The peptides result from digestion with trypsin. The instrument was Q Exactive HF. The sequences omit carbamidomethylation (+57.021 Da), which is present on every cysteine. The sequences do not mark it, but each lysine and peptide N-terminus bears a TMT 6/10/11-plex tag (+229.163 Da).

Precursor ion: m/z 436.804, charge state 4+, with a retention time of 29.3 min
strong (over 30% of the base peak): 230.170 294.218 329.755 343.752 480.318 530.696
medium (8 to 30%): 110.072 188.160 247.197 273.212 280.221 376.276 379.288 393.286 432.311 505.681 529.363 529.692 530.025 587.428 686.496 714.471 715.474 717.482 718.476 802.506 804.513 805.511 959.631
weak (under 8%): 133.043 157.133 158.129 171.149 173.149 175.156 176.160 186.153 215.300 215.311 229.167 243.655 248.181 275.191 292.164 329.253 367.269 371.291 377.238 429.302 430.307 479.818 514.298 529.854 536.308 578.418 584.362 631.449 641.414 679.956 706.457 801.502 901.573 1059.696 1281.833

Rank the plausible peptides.
KVVPEKK
ID confidence: 0.98
Alternative assignments: none found

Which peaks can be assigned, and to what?
whole tag: 230.170
b1++: 294.218
b2++: 343.752
y2++: 367.269
y1: 376.276
b3++: 393.286
y4++: 480.318
y5++: 529.854
int(PEK): 584.362
b1: 587.428
b2: 686.496
y4: 959.631

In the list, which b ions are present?
b1, b2 and b3.

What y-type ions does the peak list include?
y1, y2, y4 and y5.